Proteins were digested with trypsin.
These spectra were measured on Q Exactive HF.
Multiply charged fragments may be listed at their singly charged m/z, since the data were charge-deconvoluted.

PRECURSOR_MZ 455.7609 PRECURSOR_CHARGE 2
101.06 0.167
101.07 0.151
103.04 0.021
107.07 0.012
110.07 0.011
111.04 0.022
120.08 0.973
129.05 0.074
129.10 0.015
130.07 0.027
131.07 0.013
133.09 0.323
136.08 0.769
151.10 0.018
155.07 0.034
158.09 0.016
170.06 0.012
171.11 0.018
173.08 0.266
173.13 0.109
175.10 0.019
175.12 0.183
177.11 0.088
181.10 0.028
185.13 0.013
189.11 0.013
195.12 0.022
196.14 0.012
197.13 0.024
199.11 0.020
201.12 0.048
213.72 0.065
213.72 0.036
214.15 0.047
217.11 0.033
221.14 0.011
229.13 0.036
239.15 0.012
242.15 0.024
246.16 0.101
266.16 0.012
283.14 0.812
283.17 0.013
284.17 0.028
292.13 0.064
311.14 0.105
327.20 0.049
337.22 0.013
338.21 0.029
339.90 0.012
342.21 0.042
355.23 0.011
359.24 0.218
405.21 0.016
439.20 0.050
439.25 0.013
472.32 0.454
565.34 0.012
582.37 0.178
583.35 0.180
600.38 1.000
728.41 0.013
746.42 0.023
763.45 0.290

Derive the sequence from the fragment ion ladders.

The precursor has m/z 455.7609 and charge 2+, which gives a neutral mass of 909.507 Da.

Series: y; read from: C-terminus; start: water plus a proton (19.018):
y1 175.12: +156.10 = R
y2 246.16: +71.04 = A
y3 359.24: +113.08 = L/I
y4 472.32: +113.08 = L/I
y5 600.38: +128.06 = Q
y6 763.45: +163.07 = Y
The gap from the last y ion to the whole peptide (MH+) is 147.06, which corresponds to F

Stepping through the b ions from the N-terminus, beginning from a proton (1.007):
b2 311.14: +310.13 = possibly F + Y
b3 439.20: +128.06 = Q

Peptide matched to the spectrum: FYQILAR, computed mass 909.507 Da. The mass differences alone cannot distinguish L from I.

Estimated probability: 0.99
Peak labels: {"y5": 600.38, "imm F": 120.08, "a2": 283.14, "imm Y": 136.08, "y4": 472.32, "y6": 763.45, "y3": 359.24, "y1": 175.12, "y5-NH3": 583.35, "imm Q": 101.07, "b2": 311.14, "y2": 246.16, "internal YQ": 292.13, "b3": 439.20, "internal QI-CO": 214.15, "y3-NH3": 342.21, "y2-NH3": 229.13, "internal QI": 242.15, "y6-NH3": 746.42, "internal YQI": 405.21, "y1-NH3": 158.09, "internal LA": 185.13, "internal QIL": 355.23}